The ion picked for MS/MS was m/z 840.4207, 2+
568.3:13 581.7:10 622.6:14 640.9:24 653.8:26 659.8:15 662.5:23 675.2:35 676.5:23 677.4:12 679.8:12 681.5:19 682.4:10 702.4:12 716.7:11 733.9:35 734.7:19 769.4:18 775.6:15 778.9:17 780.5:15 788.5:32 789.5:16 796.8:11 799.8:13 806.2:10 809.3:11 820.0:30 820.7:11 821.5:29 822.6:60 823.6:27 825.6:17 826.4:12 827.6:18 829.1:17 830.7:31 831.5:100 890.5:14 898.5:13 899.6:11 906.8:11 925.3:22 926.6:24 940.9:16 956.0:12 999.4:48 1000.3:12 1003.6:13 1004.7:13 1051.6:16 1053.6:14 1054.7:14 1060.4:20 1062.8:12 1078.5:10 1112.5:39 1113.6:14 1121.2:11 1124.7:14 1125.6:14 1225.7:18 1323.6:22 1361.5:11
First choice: VLNQLLTEM(ox)DGMTAK
Conf.: 90%
Other contenders: VLNQLLTEMDGM(ox)TAK (10%)
Modified residues: oxidation on M9
Formula: C70H122N18O25S2
Monoisotopic mass: 1678.8270 Da
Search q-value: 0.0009
Fragment ions (best match):
m/z 568.3: b5
m/z 681.5: b6
m/z 682.4: b6 isotope
m/z 769.4: y7
m/z 831.5: p-18^2+
m/z 898.5: y8
m/z 999.4: y9
m/z 1000.3: y9 isotope
m/z 1112.5: y10
m/z 1113.6: y10 isotope
m/z 1225.7: y11

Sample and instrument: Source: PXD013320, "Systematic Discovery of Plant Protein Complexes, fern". The sample analysed here came from Ceratopteris richardii. Recorded for this sample: run type: fraction series; material: frond extract; extract: native extract, size exclusion chromatography. Digestion: trypsin. Instrument = Orbitrap Fusion. The fragment scans are low resolution (about ±0.5 m/z).